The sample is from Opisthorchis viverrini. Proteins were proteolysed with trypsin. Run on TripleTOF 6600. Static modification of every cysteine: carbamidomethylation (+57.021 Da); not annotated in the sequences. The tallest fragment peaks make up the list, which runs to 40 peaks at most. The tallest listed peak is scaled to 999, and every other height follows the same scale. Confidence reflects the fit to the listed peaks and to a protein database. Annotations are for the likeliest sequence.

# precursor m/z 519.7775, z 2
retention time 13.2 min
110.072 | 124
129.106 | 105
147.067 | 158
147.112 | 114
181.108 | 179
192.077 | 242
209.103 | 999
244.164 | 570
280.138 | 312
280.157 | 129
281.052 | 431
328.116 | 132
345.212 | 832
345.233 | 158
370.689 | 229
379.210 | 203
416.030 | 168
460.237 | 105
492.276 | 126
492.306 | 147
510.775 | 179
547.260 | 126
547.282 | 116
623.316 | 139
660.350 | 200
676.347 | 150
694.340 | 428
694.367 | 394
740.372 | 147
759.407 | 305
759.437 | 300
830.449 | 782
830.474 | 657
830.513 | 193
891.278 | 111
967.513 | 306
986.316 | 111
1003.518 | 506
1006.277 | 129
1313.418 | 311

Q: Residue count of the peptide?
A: It has 10 residues.

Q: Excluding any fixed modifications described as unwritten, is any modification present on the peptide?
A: Negative.

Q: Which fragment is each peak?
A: 147.112 -> y1, 345.212 -> y3, 460.237 -> y4, 547.282 -> y5, 660.350 -> y6, 759.437 -> y7, 830.474 -> y8, 967.513 -> y9, 209.103 -> b2, 280.138 -> b3, 379.210 -> b4, 694.340 -> b7, 676.347 -> b7-H2O, 181.108 -> a2, 510.775 -> prec-H2O++, 110.072 -> immonium H

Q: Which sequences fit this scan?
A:
1) AHAVLSDPTK | 90%

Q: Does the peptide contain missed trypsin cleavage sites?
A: No, none.

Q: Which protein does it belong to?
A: J domain-containing protein (T265_01420, A0A075A9W1), residues 124 to 133 (other genes whose proteins hold it: 1).

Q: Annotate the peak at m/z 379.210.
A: m/z 379.210 is identified as b4, representing the first 4 residues (AHAV), charge 1+.